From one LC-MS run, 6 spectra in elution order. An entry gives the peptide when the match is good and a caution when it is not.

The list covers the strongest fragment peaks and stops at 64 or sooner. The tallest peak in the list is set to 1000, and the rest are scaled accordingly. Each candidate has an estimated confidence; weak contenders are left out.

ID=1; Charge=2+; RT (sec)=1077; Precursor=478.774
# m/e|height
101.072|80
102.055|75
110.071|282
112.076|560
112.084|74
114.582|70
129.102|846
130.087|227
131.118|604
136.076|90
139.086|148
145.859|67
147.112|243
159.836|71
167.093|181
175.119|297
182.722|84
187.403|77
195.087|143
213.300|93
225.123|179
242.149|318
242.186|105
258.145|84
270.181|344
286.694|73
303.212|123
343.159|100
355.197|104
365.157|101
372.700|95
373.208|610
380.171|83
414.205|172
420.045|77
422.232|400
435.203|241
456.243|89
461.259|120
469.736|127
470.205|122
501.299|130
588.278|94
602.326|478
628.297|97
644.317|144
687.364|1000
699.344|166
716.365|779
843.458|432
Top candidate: LK(+27.99)GEKPEK
Confidence: 0.90
Chemical formula: C42H73N11O14; Calculated monoisotopic mass: 955.5338 Da; Bonds covered: 5 of 7; Protein match: Triadin (Trdn, E9Q9K5); Residues: 175-182; Taxon: Mus musculus; Residues the ladder does not order: G3-E4, P6-E7
Identified fragments:
  147.112 y1 +K
  373.208 y3 +PE
  501.299 y4 +K
  687.364 y6 +GE
  843.458 y7 +K(+27.99)
  422.232 y7++
  270.181 b2 +LK(+27.99)
  456.243 b4 +GE
  129.102 y1-H2O
  130.087 y1-NH3
  258.145 y2-H2O
  355.197 y3-H2O
  242.149 y4-H2O++
  242.186 a2
  343.159 K(+27.99)GE internal
  102.055 imm(E)

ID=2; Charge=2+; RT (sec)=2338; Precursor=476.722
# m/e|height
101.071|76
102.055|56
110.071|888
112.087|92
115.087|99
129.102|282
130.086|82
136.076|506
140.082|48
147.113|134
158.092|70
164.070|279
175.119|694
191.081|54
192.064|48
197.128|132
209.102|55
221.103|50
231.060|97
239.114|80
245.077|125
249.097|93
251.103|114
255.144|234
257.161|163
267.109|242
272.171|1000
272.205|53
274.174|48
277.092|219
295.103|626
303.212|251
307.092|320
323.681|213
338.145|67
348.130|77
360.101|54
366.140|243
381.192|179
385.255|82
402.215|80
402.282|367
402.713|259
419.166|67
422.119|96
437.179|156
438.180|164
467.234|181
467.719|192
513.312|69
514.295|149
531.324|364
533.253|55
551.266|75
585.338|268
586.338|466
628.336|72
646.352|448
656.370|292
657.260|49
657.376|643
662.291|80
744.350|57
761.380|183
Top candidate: (+27.99)-YDDEVKR
Confidence: 0.85
Other possibilities: anything else [0.15]
Chemical formula: C40H61N11O16; Calculated monoisotopic mass: 951.4298 Da; Bonds covered: 6 of 6; Protein match: NADH dehydrogenase [ubiquinone] iron-sulfur protein 3, mitochondrial (Ndufs3, Q9DCT2); Residues: 211-217; Taxon: Mus musculus; Residues the ladder does not order: none
Identified fragments:
  175.119 y1 +R
  303.212 y2 +K
  402.282 y3 +V
  531.324 y4 +E
  646.352 y5 +D
  323.681 y5++
  761.380 y6 +D
  381.192 y6++
  192.064 b1 +(+27.99)-Y
  307.092 b2 +D
  422.119 b3 +D
  158.092 y1-NH3
  385.255 y3-NH3
  513.312 y4-H2O
  514.295 y4-NH3
  257.161 y4-H2O++
  628.336 y5-H2O
  744.350 y6-NH3
  164.070 a1
  467.719 precursor-H2O++
  360.101 DDE internal
  102.055 imm(E)
  112.087 imm(R-NH3)
  136.076 imm(Y)

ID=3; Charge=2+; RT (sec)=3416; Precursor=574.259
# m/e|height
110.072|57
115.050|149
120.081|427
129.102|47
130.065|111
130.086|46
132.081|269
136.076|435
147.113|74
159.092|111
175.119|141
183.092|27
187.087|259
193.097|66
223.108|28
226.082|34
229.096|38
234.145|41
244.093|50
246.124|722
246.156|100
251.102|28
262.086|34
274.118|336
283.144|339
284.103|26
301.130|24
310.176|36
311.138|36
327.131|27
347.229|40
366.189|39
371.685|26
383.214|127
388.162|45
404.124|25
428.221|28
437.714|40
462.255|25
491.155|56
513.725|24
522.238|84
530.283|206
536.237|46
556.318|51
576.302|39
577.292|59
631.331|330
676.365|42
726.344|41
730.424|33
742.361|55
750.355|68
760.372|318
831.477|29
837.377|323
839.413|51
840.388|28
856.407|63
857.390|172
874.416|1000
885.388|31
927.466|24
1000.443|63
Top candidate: FYSC(+71.04)NDLSK
Confidence: 0.75
Other possibilities: anything else [0.25]
Identified fragments:
  147.113 y1 +K
  234.145 y2 +S
  347.229 y3 +L
  462.255 y4 +D
  576.302 y5 +N
  750.355 y6 +C(+71.04)
  837.377 y7 +S
  1000.443 y8 +Y
  311.138 b2 +FY
  129.102 y1-H2O
  130.086 y1-NH3
  283.144 a2
  404.124 C(+71.04)ND internal
  491.155 SC(+71.04)ND internal
  120.081 imm(F)
  136.076 imm(Y)

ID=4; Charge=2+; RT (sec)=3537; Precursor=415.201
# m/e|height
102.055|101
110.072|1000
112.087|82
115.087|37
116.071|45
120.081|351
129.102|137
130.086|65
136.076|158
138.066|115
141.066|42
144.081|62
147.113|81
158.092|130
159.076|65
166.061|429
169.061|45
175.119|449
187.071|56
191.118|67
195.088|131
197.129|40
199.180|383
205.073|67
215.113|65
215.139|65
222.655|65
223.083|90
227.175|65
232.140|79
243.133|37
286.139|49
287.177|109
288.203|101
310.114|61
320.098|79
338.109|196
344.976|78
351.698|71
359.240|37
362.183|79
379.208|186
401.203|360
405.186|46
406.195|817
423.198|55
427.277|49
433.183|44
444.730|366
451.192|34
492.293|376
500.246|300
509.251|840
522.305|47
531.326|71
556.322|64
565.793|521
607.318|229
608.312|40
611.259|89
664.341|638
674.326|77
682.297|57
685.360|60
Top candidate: (+27.99)-HGDIFGR
Confidence: 0.90
Chemical formula: C36H52N12O11; Calculated monoisotopic mass: 828.3879 Da; Bonds covered: 6 of 6; Protein match: Ryanodine receptor 1 (Ryr1, E9PZQ0); Residues: 4726-4732; Taxon: Mus musculus; Residues the ladder does not order: none
Identified fragments:
  175.119 y1 +R
  232.140 y2 +G
  379.208 y3 +F
  492.293 y4 +I
  607.318 y5 +D
  664.341 y6 +G
  166.061 b1 +(+27.99)-H
  223.083 b2 +G
  338.109 b3 +D
  451.192 b4 +I
  158.092 y1-NH3
  215.113 y2-NH3
  362.183 y3-NH3
  205.073 b2-H2O
  320.098 b3-H2O
  433.183 b4-H2O
  138.066 a1
  195.088 a2
  310.114 a3
  423.198 a4
  406.195 precursor-H2O++
  286.139 GDI internal
  110.072 imm(H)
  112.087 imm(R-NH3)
  120.081 imm(F)

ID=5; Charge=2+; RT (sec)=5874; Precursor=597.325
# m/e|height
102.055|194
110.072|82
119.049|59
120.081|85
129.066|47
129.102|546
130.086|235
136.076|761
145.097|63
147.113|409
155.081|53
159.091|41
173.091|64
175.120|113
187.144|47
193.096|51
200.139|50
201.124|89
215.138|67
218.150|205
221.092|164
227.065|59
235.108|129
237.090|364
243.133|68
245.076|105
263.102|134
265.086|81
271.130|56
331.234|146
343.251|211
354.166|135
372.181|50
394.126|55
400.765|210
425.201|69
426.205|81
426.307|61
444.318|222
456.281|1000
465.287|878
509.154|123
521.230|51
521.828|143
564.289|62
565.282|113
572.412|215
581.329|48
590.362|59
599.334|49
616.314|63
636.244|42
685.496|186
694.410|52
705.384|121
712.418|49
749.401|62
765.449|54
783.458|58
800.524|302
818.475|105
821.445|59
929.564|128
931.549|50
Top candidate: C(+47.98)IEDLKLLAK
Confidence: 0.90
Chemical formula: C51H92N12O18S; Calculated monoisotopic mass: 1192.6373 Da; Bonds covered: 9 of 9; Protein match: ATP synthase peripheral stalk subunit b, mitochondrial (Atp5pb, Q9CQQ7); Residues: 239-248; Taxon: Mus musculus; Residues the ladder does not order: none
Identified fragments:
  147.113 y1 +K
  218.150 y2 +A
  331.234 y3 +L
  444.318 y4 +L
  572.412 y5 +K
  685.496 y6 +L
  343.251 y6++
  800.524 y7 +D
  400.765 y7++
  929.564 y8 +E
  465.287 y8++
  521.828 y9++ +I
  265.086 b2 +C(+47.98)I
  394.126 b3 +E
  509.154 b4 +D
  129.102 y1-H2O
  130.086 y1-NH3
  200.139 y2-H2O
  201.124 y2-NH3
  426.307 y4-H2O
  456.281 y8-H2O++
  237.090 a2
  215.138 IE-CO internal
  227.065 ED-H2O internal
  243.133 IE internal
  245.076 ED internal
  102.055 imm(E)

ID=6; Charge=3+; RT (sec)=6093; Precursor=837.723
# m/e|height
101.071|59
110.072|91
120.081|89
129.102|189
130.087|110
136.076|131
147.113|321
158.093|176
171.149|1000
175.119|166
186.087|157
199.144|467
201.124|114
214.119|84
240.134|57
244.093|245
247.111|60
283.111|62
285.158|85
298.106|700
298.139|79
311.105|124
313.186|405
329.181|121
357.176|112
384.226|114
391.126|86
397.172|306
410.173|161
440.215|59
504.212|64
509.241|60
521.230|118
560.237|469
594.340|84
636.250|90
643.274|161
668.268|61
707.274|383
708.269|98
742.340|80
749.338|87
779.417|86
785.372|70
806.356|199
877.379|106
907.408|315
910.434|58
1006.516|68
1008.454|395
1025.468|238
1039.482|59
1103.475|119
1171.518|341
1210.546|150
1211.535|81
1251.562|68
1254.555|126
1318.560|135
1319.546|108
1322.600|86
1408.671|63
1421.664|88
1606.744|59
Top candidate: VVNAPIFHVNSDDPEAVM(+15.99)YVC(+47.98)K
Confidence: 0.90
Chemical formula: C109H167N27O37S2; Calculated monoisotopic mass: 2510.1458 Da; Bonds covered: 10 of 21; Protein match: 2-oxoglutarate dehydrogenase complex component E1 (Ogdh, Q60597); Residues: 467-488; Taxon: Mus musculus; Residues the ladder does not order: P5-D13, P14-E15, A16-V17
Identified fragments:
  147.113 y1 +K
  298.106 y2 +C(+47.98)
  397.172 y3 +V
  560.237 y4 +Y
  707.274 y5 +M(+15.99)
  877.379 y7 +AV
  1103.475 y9 +PE
  199.144 b2 +VV
  313.186 b3 +N
  384.226 b4 +A
  129.102 y1-H2O
  130.087 y1-NH3
  643.274 y5-CH4SO
  742.340 y6-CH4SO
  1039.482 y9-CH4SO
  171.149 a2
  158.093 NA-CO internal
  186.087 NA internal
  214.119 VN internal
  247.111 VM(+15.99) internal
  283.111 M(+15.99)Y-CO internal
  285.158 VNA internal
  298.139 PEA internal
  311.105 M(+15.99)Y internal
  410.173 VM(+15.99)Y internal
  509.241 VM(+15.99)YV internal
  594.340 PIFHV internal
  110.072 imm(H)
  120.081 imm(F)
  136.076 imm(Y)

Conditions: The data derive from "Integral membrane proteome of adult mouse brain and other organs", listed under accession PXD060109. The sample was obtained from Mus musculus. Conditions of this sample: genotype: wild type; material: skeletal muscle; extract: integral membrane fraction (carbonate-extracted); time: adult. Peptides were generated by digestion with trypsin.